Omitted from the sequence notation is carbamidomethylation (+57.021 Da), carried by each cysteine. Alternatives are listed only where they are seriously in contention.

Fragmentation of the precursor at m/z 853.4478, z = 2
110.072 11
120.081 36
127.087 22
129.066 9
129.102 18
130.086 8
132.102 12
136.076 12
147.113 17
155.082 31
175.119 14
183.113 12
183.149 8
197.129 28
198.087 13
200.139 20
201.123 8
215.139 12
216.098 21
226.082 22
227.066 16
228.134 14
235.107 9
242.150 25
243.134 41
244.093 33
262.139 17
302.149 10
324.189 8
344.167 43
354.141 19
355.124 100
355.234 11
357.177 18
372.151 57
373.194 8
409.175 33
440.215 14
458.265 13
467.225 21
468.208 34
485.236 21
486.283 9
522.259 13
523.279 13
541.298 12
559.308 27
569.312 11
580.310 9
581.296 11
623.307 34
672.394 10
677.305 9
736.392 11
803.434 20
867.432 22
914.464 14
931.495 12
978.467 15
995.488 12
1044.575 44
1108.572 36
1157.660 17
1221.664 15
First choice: QDQLILQMITLM[+15.9949]DK
Conf.: 0.99
PTMs: oxidation on M12 | Precursor mass error: +1.2 ppm | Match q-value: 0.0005 | Measured neutral mass: 1704.881 Da | Order not fixed by the main ion series: Q1-D2
Ions assigned:
y1-H2O	129.10
y1-NH3	130.09
y1	147.11
internal IT-H2O	197.13
internal IT	215.14
a2	216.10
b2-H2O	226.08
b2-NH3	227.07
internal QL	242.15
b2	244.09
y2	262.14
b3-H2O	354.14
b3-NH3	355.12
internal QLI	355.23
internal DQL	357.18
b3	372.15
y3	409.18
b4-H2O	467.23
b4-NH3	468.21
b4	485.24
y4	522.26
y5-CH4SO	559.31
b5-H2O	580.31
b5-NH3	581.30
y5	623.31
y6-CH4SO	672.39
y6	736.39
y7-CH4SO	803.43
y7	867.43
y8-CH4SO	931.50
y8-NH3	978.47
y8	995.49
y9-CH4SO	1044.58
y9	1108.57
y10-CH4SO	1157.66
y10	1221.66

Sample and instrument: Organisms in this study: Spodoptera frugiperda and Trichoplusia ni. Sample conditions: strain: Sf21; material: cells; extract: tryptic peptides, high pH reversed-phase prefractionated; method: MaxQuant Andromeda peak list, HCD FTMS. For digestion, trypsin was used. Fragments with a clear isotope pattern were recalculated as singly charged ions.